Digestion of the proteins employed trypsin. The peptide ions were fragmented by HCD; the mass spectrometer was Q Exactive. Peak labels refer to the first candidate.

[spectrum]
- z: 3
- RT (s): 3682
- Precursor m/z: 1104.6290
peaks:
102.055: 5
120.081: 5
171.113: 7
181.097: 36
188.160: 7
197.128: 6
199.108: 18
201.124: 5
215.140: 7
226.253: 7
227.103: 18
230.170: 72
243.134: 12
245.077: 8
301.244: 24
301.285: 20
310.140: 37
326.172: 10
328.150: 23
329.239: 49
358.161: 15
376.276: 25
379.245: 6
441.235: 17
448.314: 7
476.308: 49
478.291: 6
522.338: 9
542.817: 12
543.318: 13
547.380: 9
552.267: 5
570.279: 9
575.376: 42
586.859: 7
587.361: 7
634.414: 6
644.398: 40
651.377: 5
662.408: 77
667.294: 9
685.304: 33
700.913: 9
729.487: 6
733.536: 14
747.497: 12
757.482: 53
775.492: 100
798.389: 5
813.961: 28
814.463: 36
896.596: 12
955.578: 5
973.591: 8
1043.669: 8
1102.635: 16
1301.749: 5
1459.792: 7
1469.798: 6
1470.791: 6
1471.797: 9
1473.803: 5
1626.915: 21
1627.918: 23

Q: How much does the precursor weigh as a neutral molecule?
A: With 1.00728 as the proton mass, (m/z − 1.00728) × 3 = 3310.865 Da.

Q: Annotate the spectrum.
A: {"102.055": "immonium E", "120.081": "immonium F", "171.113": "internal PT-CO", "181.097": "internal PT-H2O", "199.108": "internal PT", "201.124": "internal SL", "215.140": "internal EL-CO", "227.103": "internal PE", "230.170": "cleaved tag", "243.134": "internal EL", "245.077": "internal ED", "301.244": "a1+", "310.140": "internal PTE-H2O", "326.172": "internal PEV", "328.150": "internal PTE", "329.239": "b1+", "358.161": "internal LED", "376.276": "y1+", "441.235": "internal LPTE", "448.314": "a2+", "476.308": "b2+", "522.338": "y4++", "547.380": "a3+", "570.279": "internal PTELE", "575.376": "b3+", "586.859": "y5++", "587.361": "y5++ isotope", "634.414": "a4+", "644.398": "b4-H2O+", "651.377": "y6++", "662.408": "b4+", "685.304": "internal PTELED", "700.913": "y7++", "733.536": "y2+", "747.497": "a5+", "757.482": "b5-H2O+", "775.492": "b5+", "813.961": "y9++", "814.463": "y9++ isotope", "896.596": "y3+", "955.578": "b7-H2O+", "973.591": "b7+", "1043.669": "y4+", "1102.635": "b8+", "1301.749": "y6+", "1459.792": "b11+", "1626.915": "y9+", "1627.918": "y9+ isotope"}

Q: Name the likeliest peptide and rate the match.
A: [TMT6plex]-VFVSLPTELEDLIPEVEEFYK[TMT6plex]K[TMT6plex]
Match probability: 0.99